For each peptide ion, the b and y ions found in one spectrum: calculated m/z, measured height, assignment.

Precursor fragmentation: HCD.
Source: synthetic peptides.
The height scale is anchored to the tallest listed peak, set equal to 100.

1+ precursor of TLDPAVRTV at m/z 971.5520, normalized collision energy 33
1. 753.425=1 "b7"
2. 642.393=100 "y6"
3. 498.256=1 "b5"
4. 375.235=1 "y3"

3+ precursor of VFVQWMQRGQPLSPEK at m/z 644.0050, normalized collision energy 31
1. 915.970=27 "y15(2+)"
2. 855.457=6 "y8"
3. 842.435=100 "y14(2+)"
4. 792.901=58 "y13(2+)"
5. 728.872=75 "y12(2+)"
6. 670.377=30 "y6"
7. 635.832=34 "y11(2+)"
8. 570.312=10 "y10(2+)"
9. 474.271=4 "b4"
10. 460.240=20 "y4"
11. 373.208=47 "y3"
12. 346.213=8 "b3"
13. 335.692=3 "y6(2+)"
14. 276.155=5 "y2"
15. 247.144=69 "b2"
16. 147.113=36 "y1"

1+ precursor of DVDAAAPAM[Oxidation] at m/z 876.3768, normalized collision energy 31
1. 543.241=4 "b6"
2. 472.204=10 "b5"
3. 405.180=19 "y4"
4. 401.167=7 "b4"
5. 334.143=100 "y3"
6. 330.130=4 "b3"
7. 237.090=12 "y2"
8. 215.103=2 "b2"
9. 166.053=14 "y1"

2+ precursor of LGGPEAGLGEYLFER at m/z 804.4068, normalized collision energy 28
1. 1154.584=32 "y10"
2. 1083.547=100 "y9"
3. 1026.526=17 "y8"
4. 913.441=68 "y7"
5. 856.420=9 "y6"
6. 747.865=3 "y14(2+)"
7. 727.377=12 "y5"
8. 719.354=11 "y13(2+)"
9. 695.372=4 "b8"
10. 690.843=28 "y12(2+)"
11. 582.288=8 "b7"
12. 564.314=7 "y4"
13. 525.267=14 "b6"
14. 454.230=9 "b5"
15. 451.230=12 "y3"
16. 325.187=2 "b4"
17. 304.162=3 "y2"
18. 228.134=3 "b3"
19. 175.119=8 "y1"

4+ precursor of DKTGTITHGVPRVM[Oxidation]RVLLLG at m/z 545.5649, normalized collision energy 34
1. 918.038=3 "y17(2+)"
2. 889.527=3 "y16(2+)"
3. 839.003=9 "y15(2+)"
4. 782.461=37 "y14(2+)"
5. 731.937=51 "y13(2+)"
6. 717.378=7 "b7"
7. 663.408=76 "y12(2+)"
8. 646.044=100 "y18(3+)"
9. 634.897=6 "y11(2+)"
10. 616.330=7 "b6"
11. 612.361=47 "y17(3+)"
12. 593.354=12 "y16(3+)"
13. 585.363=22 "y10(2+)"
14. 559.671=8 "y15(3+)"
15. 521.977=24 "y14(3+)"
16. 505.767=1 "b10(2+)"
17. 503.246=9 "b5"
18. 488.294=48 "y13(3+)"
19. 456.233=6 "b9(2+)"
20. 427.722=2 "b8(2+)"
21. 402.198=2 "b4"
22. 359.193=2 "b7(2+)"
23. 345.177=10 "b3"
24. 244.129=38 "b2"
25. 189.123=20 "y2"
26. 173.092=29 "b3(2+)"

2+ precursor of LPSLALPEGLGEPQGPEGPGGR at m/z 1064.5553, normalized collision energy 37
1. 1717.850=9 "y18"
2. 1646.813=12 "y17"
3. 1533.729=100 "y16"
4. 1436.676=8 "y15"
5. 1307.634=24 "y14"
6. 1250.612=4 "y13"
7. 1137.528=26 "y12"
8. 1080.507=5 "y11"
9. 951.464=78 "y10"
10. 767.368=4 "y16(2+)"
11. 726.353=17 "y8"
12. 669.331=12 "y7"
13. 595.381=6 "b6"
14. 482.297=50 "b5"
15. 443.236=51 "y5"
16. 411.260=10 "b4"
17. 386.215=10 "y4"
18. 298.176=58 "b3"
19. 232.140=2 "y2"
20. 211.144=14 "b2"
21. 175.119=3 "y1"

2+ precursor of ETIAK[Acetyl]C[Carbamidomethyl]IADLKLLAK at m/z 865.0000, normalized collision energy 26
1. 1582.887=7 "b14"
2. 1511.850=18 "b13"
3. 1385.818=45 "y12"
4. 1314.781=52 "y11"
5. 1144.676=100 "y10"
6. 1044.503=10 "b9"
7. 984.645=33 "y9"
8. 871.561=50 "y8"
9. 749.955=58 "y13(2+)"
10. 745.355=7 "b6"
11. 693.413=63 "y12(2+)"
12. 685.497=27 "y6"
13. 657.894=27 "y11(2+)"
14. 585.324=17 "b5"
15. 572.413=7 "y5"
16. 444.318=20 "y4"
17. 415.219=9 "b4"
18. 344.182=10 "b3"
19. 331.234=10 "y3"
20. 231.098=10 "b2"
21. 218.150=29 "y2"
22. 147.113=15 "y1"